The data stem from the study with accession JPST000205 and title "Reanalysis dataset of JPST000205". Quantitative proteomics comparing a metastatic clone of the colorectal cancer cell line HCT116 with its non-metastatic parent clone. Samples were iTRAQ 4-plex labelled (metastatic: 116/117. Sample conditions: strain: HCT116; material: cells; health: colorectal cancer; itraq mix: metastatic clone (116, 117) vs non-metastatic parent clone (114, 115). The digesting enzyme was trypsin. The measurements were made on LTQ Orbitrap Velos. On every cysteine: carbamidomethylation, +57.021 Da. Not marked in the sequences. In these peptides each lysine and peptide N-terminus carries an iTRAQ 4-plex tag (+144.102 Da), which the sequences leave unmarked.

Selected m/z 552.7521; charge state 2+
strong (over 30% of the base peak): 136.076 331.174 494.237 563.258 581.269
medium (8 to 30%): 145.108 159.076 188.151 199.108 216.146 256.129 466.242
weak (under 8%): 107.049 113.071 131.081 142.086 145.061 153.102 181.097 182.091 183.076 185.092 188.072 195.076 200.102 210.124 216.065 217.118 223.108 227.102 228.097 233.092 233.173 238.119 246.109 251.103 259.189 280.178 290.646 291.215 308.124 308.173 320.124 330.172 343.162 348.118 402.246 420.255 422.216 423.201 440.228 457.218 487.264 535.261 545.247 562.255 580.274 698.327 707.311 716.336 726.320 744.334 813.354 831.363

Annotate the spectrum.
217.118 y2 +TP, 216.146 b1 +A, 331.174 b2 +D, 494.237 b3 +Y, 581.269 b4 +S, 744.334 b5 +Y, 831.363 b6 +S, 199.108 y2-18, 256.129 y3-18, 343.162 y4-18, 563.258 b4-18, 726.320 b5-18, 813.354 b6-18, 188.151 a1, 466.242 a3, 716.336 a5, 131.081 internal GT-28, 145.061 internal SG, 159.076 internal GT, 223.108 internal YS-28, 228.097 internal SGT-18, 233.092 internal YS-18, 246.109 internal SGT, 251.103 internal YS, 308.124 internal YSG, 136.076 immonium Y, 145.108 cleaved tag

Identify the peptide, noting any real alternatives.
ADYSYSGTP
Est. probability: 0.99

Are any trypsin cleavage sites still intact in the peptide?
No missed sites.

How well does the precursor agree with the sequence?
The theoretical value, m/z 552.7519, yields a relative error of +0.3 ppm.

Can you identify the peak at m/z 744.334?
It is b5 at m/z 744.334: the first 5 residues (ADYSY), charge 1+.